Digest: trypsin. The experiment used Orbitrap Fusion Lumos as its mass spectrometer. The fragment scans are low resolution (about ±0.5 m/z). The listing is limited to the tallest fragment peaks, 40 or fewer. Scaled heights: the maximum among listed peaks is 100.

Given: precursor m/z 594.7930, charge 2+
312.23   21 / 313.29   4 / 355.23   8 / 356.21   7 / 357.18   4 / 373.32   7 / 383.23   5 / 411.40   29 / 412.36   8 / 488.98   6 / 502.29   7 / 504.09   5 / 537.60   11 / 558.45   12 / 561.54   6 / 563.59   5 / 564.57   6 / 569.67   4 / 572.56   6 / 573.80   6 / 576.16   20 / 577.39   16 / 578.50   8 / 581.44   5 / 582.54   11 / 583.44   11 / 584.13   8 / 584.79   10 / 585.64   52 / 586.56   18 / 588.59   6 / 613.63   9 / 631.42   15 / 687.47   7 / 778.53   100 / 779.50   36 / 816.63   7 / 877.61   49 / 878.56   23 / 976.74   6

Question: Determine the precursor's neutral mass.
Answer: 1187.571 Da, the result of (m/z minus 1.00728) times 2.

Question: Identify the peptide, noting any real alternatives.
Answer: {"DPVVFEEPEK": "99%"}

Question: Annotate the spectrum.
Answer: b3 312.23, y3 373.32, b4 411.40, b4 13C 412.36, y8++ 488.98, y4 502.29, y9++ 537.60, b5 558.45, precursor-H2O++ 585.64, y5 631.42, b6 687.47, y6 778.53, y6 13C 779.50, b7 816.63, y7 877.61, y7 13C 878.56, y8 976.74

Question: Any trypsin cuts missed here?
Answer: Missed cleavages: none.

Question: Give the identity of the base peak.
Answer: At m/z 778.53: y6, corresponding to the last 6 residues (FEEPEK), charge 1+.